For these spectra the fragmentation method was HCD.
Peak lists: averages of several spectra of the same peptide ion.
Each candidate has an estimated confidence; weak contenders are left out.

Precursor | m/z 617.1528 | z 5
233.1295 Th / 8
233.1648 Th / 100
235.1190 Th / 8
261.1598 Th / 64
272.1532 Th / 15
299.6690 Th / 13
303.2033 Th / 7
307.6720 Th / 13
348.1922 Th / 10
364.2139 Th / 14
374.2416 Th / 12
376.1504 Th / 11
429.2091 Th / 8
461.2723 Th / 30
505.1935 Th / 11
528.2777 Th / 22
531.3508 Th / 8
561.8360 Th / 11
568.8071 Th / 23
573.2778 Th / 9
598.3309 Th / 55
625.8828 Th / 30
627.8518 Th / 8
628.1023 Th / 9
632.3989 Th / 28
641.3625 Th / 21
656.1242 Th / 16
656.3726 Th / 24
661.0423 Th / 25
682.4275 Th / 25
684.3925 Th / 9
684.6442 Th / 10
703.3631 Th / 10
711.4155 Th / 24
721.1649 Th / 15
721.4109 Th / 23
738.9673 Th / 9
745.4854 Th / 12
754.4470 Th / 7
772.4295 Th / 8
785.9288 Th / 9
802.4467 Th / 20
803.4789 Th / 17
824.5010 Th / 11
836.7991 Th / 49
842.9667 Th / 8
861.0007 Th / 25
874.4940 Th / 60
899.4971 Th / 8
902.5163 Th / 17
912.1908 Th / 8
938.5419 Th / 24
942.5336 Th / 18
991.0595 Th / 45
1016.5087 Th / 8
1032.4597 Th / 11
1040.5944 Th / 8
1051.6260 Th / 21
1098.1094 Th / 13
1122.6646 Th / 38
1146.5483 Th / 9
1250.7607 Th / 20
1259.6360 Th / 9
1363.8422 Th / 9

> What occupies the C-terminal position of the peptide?
Residue: lysine (K).

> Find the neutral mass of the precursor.
(m/z − 1.00728) × 5 = 3080.728 Da.

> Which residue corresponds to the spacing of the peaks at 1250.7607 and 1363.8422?
Observed difference: 113.0815. Matching residue: leucine or isoleucine (L/I). Residue mass: 113.0841.

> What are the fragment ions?
303.2033 (y3 +GVK), 374.2416 (y4 +A), 598.3309 (y6 +HS), 299.6690 (y6 2+), 711.4155 (y7 +L), 824.5010 (y8 +L), 938.5419 (y9 +N), 1051.6260 (y10 +L), 1122.6646 (y11 +A), 561.8360 (y11 2+), 1250.7607 (y12 +K), 625.8828 (y12 2+), 1363.8422 (y13 +I), 682.4275 (y13 2+), 738.9673 (y14 2+ +I), 861.0007 (y16 2+ +DE), 942.5336 (y17 2+ +Y), 991.0595 (y18 2+ +P), 661.0423 (y18 3+), 1040.5944 (y19 2+ +V), 1098.1094 (y20 2+ +D), 836.7991 (y24 3+), 912.1908 (y26 3+ +LI), 348.1922 (b3 +TVF), 461.2723 (b4 +L), 874.4940 (b24 3+), 233.1648 (int. FL-CO), 261.1598 (int. FL), 376.1504 (int. PYD), 505.1935 (int. PYDE)

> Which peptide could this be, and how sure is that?
TVFLIGGAKDVPYDEIIKALNLLHSAGVK
Assignment confidence: 99%
Could also be: none in contention

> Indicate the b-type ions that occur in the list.
b3, b4 and b24.

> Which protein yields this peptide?
Tol-Pal system protein TolR (tolR, P0ABV6), residues 105 to 133.

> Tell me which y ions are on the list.
y3, y4, y6, y7, y8, y9, y10, y11, y12, y13, y14, y16, y17, y18, y19, y20, y24 and y26.